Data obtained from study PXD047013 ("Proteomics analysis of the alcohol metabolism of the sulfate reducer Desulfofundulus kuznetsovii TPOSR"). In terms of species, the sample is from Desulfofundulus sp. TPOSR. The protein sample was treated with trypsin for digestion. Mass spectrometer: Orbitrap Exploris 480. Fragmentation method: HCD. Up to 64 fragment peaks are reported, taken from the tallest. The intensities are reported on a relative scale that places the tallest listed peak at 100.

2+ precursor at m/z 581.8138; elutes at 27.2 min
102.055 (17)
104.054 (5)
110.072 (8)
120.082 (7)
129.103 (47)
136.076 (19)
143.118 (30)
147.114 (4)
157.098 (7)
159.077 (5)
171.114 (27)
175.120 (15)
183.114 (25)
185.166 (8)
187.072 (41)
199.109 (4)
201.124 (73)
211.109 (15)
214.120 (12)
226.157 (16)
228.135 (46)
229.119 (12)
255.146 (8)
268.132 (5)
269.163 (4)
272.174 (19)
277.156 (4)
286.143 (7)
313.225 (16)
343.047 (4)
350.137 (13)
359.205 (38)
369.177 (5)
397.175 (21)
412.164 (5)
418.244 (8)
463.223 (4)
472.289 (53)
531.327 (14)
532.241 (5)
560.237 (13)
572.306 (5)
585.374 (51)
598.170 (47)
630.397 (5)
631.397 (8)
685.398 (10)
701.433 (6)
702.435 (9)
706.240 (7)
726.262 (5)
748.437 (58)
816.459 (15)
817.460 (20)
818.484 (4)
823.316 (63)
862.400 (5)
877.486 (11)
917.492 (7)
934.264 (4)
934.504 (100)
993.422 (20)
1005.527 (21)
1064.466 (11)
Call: EVGEYLLSPR [0.99]
Elemental formula: C52H83N13O17
Precursor error: +8.6 ppm
Matched intensity: 56%
Backbone bonds with an ion: 8 of 9
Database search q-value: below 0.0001
Precursor neutral mass: 1161.613 Da
Residues the ladder does not order: E1-V2
Labelled peaks:
102.055 → a1
129.103 → internal VG-CO
136.076 → immonium Y
157.098 → internal VG
159.077 → internal GE-CO
175.120 → y1
187.072 → internal GE
201.124 → a2
211.109 → b2-H2O
229.119 → b2
255.146 → y2-NH3
268.132 → b3-H2O
272.174 → y2
277.156 → internal YL
286.143 → b3
350.137 → internal GEY
359.205 → y3
397.175 → b4-H2O
463.223 → internal GEYL
472.289 → y4
560.237 → b5-H2O
585.374 → y5
748.437 → y6
877.486 → y7
934.504 → y8